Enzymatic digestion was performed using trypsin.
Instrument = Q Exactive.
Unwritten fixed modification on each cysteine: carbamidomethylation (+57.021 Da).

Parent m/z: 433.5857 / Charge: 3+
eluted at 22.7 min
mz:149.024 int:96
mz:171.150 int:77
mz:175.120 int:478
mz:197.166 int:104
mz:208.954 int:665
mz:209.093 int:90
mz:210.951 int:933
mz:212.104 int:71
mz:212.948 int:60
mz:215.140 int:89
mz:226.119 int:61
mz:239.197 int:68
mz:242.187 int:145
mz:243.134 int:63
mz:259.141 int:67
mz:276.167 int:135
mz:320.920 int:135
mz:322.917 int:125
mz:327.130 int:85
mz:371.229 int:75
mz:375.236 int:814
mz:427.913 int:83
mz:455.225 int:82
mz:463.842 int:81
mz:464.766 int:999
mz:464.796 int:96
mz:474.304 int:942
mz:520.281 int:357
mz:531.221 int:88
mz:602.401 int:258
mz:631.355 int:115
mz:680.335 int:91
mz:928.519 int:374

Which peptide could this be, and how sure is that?
KLEPNDKVVTR
Confidence: 99%

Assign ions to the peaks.
175.120 (y1), 212.104 (PN internal), 215.140 (LE-CO internal), 242.187 (b2), 243.134 (LE internal), 259.141 (y2-NH3), 276.167 (y2), 327.130 (PND internal), 371.229 (b3), 375.236 (y3), 427.913 (p-NH3+++), 455.225 (PNDK internal), 464.766 (y8++), 474.304 (y4), 520.281 (y9-H2O++), 602.401 (y5), 928.519 (y8)

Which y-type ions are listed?
y1, y2, y3, y4, y5 and y8.